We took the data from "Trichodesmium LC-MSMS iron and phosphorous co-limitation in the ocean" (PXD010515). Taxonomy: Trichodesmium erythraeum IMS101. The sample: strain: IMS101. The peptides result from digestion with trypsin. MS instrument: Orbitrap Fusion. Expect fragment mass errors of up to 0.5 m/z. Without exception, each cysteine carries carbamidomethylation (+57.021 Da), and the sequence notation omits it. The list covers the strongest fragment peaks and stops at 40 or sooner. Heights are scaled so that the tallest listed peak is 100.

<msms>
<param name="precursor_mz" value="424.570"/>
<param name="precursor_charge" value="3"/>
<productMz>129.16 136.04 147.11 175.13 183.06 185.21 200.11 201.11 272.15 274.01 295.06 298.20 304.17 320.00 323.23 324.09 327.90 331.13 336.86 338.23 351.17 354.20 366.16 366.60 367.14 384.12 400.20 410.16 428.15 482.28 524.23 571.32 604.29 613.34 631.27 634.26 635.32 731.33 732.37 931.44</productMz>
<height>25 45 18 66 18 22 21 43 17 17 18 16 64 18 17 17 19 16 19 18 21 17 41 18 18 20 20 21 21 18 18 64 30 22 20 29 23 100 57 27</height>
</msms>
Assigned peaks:
y1+: 175.13
y2+: 304.17
b6++: 320.00
b3-H2O+: 323.23
b7-H2O++: 354.20
y6++: 366.16
a4+: 400.20
b4-H2O+: 410.16
b4+: 428.15
b5-NH3+: 524.23
y5+: 634.26
y6+: 731.33
y6+ 13C: 732.37
y8+: 931.44
Sequences that fit:
#1 IQVSLPSKDER (99%)
PTMs: none | Chemical formula: C54H94N16O19 | Share of listed intensity explained: 46% | Cleavages seen: 6 of 10 | Source protein: ATPase AAA-2 (Tery_3151, Q10ZP3) | Residues: 189-199 | Species: Trichodesmium erythraeum